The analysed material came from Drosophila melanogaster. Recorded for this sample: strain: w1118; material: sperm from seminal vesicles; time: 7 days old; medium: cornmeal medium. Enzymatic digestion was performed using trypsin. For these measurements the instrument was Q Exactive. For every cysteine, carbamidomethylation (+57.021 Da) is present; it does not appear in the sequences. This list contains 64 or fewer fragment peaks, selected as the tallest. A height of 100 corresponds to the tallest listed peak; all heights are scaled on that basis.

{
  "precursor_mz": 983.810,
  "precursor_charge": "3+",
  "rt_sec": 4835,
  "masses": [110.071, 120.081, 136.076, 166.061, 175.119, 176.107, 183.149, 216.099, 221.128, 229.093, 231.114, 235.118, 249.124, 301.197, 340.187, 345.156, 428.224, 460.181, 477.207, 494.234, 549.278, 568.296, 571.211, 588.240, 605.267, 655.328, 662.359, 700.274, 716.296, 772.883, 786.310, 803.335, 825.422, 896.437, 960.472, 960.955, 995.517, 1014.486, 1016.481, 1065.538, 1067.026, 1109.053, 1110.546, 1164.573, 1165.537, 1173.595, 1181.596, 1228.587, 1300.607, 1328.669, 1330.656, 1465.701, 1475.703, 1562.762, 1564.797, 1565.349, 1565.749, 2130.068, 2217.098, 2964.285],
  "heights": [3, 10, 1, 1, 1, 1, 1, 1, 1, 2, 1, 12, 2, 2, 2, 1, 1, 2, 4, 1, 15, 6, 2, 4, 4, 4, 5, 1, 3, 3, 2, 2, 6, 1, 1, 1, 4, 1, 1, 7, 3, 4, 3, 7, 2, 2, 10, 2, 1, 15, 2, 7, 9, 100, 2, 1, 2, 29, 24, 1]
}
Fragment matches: 175.119 y1, 549.278 y4, 662.359 y5, 825.422 y6, 995.517 y8, 1181.596 y10, 1328.669 y11, 1465.701 y12, 1562.762 y13, 960.472 y16^2, 2130.068 y18, 1065.538 y18^2, 2217.098 y19, 1109.053 y19^2, 249.124 b2, 477.207 b4, 605.267 b5, 1164.573 y10-NH3, 772.883 y13-H2O^2, 1228.587 y21-NH3^2, 231.114 b2-H2O, 345.156 b3-H2O, 460.181 b4-NH3, 588.240 b5-NH3, 716.296 b6-NH3, 803.335 b7-NH3, 221.128 a2, 216.099 internal-TN, 229.093 internal-NN, 235.118 internal-PH, 340.187 internal-PLE, 568.296 internal-PLELD, 110.071 imm H, 120.081 imm F, 136.076 imm Y
Peptide call: FTNNQQSPLELDPHFGEGIYLPNYR 0.99
PTMs: none | Elemental formula: C134H193N35O41 | Calculated mass: 2948.4093 Da | Intensity explained: 86% | Backbone bonds with an ion: 15 of 24 | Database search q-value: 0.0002 | Protein match: Glutactin (Glt, P33438) | Protein positions: 565-589 | Taxon: Drosophila melanogaster